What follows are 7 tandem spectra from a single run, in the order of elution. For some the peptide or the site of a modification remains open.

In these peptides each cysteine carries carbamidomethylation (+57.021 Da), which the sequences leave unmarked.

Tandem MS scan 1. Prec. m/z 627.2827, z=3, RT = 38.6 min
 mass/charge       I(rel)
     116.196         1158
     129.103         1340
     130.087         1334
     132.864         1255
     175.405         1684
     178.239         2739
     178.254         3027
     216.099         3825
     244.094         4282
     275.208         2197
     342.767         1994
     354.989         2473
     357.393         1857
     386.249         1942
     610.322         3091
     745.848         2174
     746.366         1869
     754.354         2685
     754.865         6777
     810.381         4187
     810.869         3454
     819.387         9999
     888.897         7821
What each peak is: y2 +KK at 275.21, y12 2+ at 754.35, b2 +NE at 244.09, y1-H2O at 129.10, y1-NH3 at 130.09, y12-NH3 2+ at 745.85, y13-NH3 2+ at 810.38, a2 at 216.10
Top candidate: NEECEAEEERLSEKK
Certainty: low
Alternative assignments: none

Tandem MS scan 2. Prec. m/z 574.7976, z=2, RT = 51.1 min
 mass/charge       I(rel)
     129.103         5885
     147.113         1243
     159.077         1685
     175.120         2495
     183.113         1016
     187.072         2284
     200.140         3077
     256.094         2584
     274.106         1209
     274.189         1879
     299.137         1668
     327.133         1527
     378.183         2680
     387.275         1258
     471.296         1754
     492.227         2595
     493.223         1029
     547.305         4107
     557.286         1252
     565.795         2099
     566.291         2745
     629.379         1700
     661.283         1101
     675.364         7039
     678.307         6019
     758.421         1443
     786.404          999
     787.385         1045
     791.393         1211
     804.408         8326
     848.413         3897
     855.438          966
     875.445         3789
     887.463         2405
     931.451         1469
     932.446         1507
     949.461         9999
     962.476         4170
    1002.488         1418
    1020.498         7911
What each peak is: y1 +K at 147.11, y3 +CA at 378.18, y4 +N at 492.23, y5 +W at 678.31, y6 +I at 791.39, y7 +G at 848.41, y8 +T at 949.46, y9 +A at 1020.50, b2 +KA at 200.14, b5 +TGI at 471.30, b8 +WNC at 931.45, b9 +A at 1002.49, y1-H2O at 129.10, y5-NH3 at 661.28, b2-NH3 at 183.11, precursor-H2O 2+ at 565.80, precursor-NH3 2+ at 566.29, internal-TG at 159.08, b8 M+1 at 932.45
Top candidate: KATGIWNCAK
Certainty: very high
Alternative assignments: none
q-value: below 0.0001 | Organism: Caenorhabditis elegans
Further peaks fit a co-eluting peptide: ADSAEQCLVR/2 at m/z 574.77, with y1 at 175.12, b2 at 187.07, b3 at 274.11, y2 at 274.19, y3 at 387.28, y4 at 547.31, y5 at 675.36, y6 at 804.41, y7 at 875.45, y8 at 962.48

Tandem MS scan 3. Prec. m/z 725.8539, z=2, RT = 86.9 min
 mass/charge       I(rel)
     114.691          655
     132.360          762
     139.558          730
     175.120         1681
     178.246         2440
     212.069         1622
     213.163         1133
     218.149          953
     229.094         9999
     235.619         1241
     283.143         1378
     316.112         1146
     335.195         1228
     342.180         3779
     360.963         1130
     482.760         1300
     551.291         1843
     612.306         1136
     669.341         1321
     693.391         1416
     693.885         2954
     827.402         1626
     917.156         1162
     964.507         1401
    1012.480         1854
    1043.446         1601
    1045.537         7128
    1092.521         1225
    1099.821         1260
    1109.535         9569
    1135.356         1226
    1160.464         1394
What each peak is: y2 +AK at 218.15, y5 +SM(+15.99)V at 551.29, y7 +FE at 827.40, y9 +AN at 1012.48, y10 +P at 1109.54, b2 +NN at 229.09, b3 +L at 342.18, y10-CH4SO at 1045.54, y10-NH3 at 1092.52, b2-NH3 at 212.07, internal-PAN at 283.14
Top candidate: NNLPANFESM(+15.99)VAK
Certainty: very high
Alternative assignments: none
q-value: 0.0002 | Organism: Caenorhabditis elegans

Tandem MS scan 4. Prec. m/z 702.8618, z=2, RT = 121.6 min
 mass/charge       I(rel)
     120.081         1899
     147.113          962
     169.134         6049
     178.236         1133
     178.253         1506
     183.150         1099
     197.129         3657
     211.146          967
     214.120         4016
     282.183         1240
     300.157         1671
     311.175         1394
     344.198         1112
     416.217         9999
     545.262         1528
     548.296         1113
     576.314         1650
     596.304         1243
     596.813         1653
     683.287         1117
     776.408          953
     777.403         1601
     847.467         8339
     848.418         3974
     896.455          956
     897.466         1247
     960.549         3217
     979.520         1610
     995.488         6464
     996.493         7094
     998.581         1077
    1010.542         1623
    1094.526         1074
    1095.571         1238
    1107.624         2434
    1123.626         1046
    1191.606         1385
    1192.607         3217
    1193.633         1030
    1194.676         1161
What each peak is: y1 +K at 147.11, y4 +PGD at 416.22, y5 +E at 545.26, y8 +GFV at 848.42, y9 +F at 995.49, y11 +PV at 1191.61, y11 2+ at 596.30, b2 +VN at 214.12, b3 +P at 311.18, internal-PVF at 344.20, imm F at 120.08, y9 M+1 at 996.49
Top candidate: VNPVFGFVEPGDK
Certainty: very high
Alternative assignments: none
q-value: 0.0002

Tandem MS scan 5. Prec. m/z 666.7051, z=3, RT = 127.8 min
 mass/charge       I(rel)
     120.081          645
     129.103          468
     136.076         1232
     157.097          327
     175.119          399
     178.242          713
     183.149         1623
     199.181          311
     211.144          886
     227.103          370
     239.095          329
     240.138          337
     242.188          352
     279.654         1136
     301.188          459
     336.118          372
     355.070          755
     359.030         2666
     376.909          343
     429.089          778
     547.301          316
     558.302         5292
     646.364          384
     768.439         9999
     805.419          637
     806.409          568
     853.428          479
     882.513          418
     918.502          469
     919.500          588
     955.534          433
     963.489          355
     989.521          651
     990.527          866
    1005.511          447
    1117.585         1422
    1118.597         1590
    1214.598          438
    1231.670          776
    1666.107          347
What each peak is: y1 +R at 175.12, y5 at 558.30, y5 2+ at 279.65, y7 +PI at 768.44, b2 +LK at 242.19, b7 at 805.42, b8 +L at 918.50, b9 +A at 989.52, b10 +Q at 1117.59, y12-NH3 2+ at 646.36, internal-IP-CO at 183.15, internal-IP at 211.14, internal-YGD at 336.12, imm Y at 136.08, b10 M+1 at 1118.60
Top candidate: LKDLYGDLAQIPIPTQGR
Certainty: high
Alternative assignments: none
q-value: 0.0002 | Organism: Caenorhabditis elegans

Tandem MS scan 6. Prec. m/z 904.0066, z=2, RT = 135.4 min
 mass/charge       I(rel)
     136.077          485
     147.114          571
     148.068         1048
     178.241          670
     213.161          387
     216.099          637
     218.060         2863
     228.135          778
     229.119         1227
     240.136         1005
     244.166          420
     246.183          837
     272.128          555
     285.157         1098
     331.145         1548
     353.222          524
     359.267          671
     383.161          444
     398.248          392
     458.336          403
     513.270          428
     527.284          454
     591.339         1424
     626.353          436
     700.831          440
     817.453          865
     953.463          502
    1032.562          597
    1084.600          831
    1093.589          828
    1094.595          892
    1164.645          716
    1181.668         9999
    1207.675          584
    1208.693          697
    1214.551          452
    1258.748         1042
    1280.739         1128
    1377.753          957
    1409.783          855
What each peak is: y11 at 1181.67, y11 2+ at 591.34, y12 +V at 1280.74, y13 +E at 1409.78, b3 +GLN at 285.16, b5 +IE at 527.28, b6 +V at 626.35, y11-NH3 at 1164.65, internal-LN at 228.14, internal-EV at 229.12
Top candidate: GLNIEVPPSVNLTIGQR
Certainty: high
Alternative assignments: none
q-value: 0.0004 | Organism: Caenorhabditis elegans

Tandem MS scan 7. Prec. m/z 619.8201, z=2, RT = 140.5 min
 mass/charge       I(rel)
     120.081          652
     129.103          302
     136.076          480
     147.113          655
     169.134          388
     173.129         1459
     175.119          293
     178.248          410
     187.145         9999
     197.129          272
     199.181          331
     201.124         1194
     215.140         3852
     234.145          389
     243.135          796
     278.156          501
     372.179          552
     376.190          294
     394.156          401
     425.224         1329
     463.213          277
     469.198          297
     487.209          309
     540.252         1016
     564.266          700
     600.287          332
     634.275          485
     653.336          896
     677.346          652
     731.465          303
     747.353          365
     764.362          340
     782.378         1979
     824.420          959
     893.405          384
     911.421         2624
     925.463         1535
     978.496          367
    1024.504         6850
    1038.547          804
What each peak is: y1 +K at 147.11, y2 +M at 278.16, y3 +F at 425.22, y4 +D at 540.25, y5 +I at 653.34, y6 +E at 782.38, y7 +E at 911.42, y8 +L at 1024.50, b2 +TI at 215.14, y1-H2O at 129.10, y6-H2O at 764.36, y7-H2O at 893.41, b2-H2O at 197.13, a2 at 187.15, internal-LE at 243.14, internal-LEE at 372.18, internal-IDF at 376.19, internal-EEID at 487.21, imm F at 120.08
Top candidate: TILEEIDFMK
Certainty: very high
Alternative assignments: none
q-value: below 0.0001

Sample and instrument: This sample is of Caenorhabditis elegans origin. The study asks how two protective Pseudomonas isolates from the natural C. elegans microbiota change the host proteome. Wild-type worms were raised on peptone-free medium plates with lawns of P. lurida MYb11, P. fluorescens MYb115 or the control E. coli OP50, and were harvested as young adults, with four biological replicates per diet. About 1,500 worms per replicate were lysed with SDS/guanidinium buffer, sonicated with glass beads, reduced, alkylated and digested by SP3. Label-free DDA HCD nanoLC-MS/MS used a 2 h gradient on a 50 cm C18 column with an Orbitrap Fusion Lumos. The sample: material: whole body; genotype: wild type; treatment: Pseudomonas lurida MYb11; time: 12 h post L4 (young adult); medium: peptone-free medium plates. Proteolysis was carried out with trypsin. Mass spectrometer: Orbitrap Fusion Lumos. Fragmentation method: HCD.